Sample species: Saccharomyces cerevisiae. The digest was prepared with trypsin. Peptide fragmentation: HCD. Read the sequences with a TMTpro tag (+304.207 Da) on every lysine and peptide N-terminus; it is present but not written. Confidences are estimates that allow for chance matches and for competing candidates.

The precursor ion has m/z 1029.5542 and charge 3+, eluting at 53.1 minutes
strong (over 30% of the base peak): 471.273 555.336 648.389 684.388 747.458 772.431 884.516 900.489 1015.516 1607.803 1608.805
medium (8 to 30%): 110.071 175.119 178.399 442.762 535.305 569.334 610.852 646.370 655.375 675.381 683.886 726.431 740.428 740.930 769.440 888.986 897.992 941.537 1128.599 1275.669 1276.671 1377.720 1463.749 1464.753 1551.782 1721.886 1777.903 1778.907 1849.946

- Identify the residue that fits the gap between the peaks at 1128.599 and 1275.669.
  Measured gap 147.070 versus residue mass 147.068: a match to phenylalanine (F).

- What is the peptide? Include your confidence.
  TELVHGPVTAGLGSSTFLDGAPASSAAIR
Probability: 0.99

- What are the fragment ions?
  110.07 is Imm-H; 175.12 is y1; 442.76 is b5^2; 471.27 is b6^2; 535.31 is b2; 569.33 is b8^2; 610.85 is b9-H2O^2; 646.37 is b10-H2O^2; 648.39 is b3; 655.38 is b10^2; 675.38 is y7; 683.89 is b11^2; 684.39 is b11^2 isotope; 740.43 is b12^2; 740.93 is b12^2 isotope; 747.46 is b4; 772.43 is y8; 884.52 is b5; 900.49 is y10; 941.54 is b6; 1015.52 is y11; 1128.60 is y12; 1275.67 is y13; 1276.67 is y27^2; 1463.75 is y15; 1464.75 is y15 isotope; 1607.80 is y17; 1608.81 is y17 isotope; 1777.90 is y19; 1778.91 is y19 isotope